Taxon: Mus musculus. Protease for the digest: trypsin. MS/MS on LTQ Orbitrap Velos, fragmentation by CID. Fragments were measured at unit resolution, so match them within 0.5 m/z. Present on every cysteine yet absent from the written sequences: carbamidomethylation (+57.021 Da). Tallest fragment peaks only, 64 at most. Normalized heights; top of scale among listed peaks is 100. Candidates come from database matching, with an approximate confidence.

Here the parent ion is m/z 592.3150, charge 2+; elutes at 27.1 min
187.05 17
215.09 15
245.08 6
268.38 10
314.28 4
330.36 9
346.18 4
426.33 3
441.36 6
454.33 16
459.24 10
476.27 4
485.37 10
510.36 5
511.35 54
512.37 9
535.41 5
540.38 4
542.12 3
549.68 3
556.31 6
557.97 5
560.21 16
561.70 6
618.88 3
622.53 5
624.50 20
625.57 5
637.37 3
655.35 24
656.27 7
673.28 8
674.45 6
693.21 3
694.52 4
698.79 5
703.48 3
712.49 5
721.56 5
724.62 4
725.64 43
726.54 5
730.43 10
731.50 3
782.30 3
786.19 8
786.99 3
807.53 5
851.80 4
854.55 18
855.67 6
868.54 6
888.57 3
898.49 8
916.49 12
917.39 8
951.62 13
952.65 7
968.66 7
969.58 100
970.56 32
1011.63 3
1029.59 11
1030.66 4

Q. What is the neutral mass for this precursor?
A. By the relation M = (m/z − 1.00728) × 2, M is 1182.615 Da.

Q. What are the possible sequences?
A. DVDETIGWIK[Label:13C(6)15N(2)]
Estimated confidence: 99%

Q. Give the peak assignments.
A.
268.38  y2
454.33  y3
511.35  y4
624.50  y5
725.64  y6
854.55  y7
969.58  y8
485.37  y8^2
215.09  b2
330.36  b3
459.24  b4
560.21  b5
673.28  b6
730.43  b7
916.49  b8
1029.59  b9
951.62  y8-18
441.36  b4-18
655.35  b6-18
898.49  b8-18
1011.63  b9-18
187.05  a2
512.37  y4 isotope
625.57  y5 isotope
656.27  b6-18 isotope
726.54  y6 isotope
731.50  b7 isotope
855.67  y7 isotope
917.39  b8 isotope
952.65  y8-18 isotope
970.56  y8 isotope
1030.66  b9 isotope

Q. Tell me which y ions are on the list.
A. y2, y3, y4, y5, y6, y7 and y8.

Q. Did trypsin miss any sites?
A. There are none.

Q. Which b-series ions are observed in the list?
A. b2, b3, b4, b5, b6, b7, b8 and b9.

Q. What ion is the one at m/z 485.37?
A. The ion observed at m/z 485.37 is y8^2. It represents the last 8 residues (DETIGWIK), charge 2+.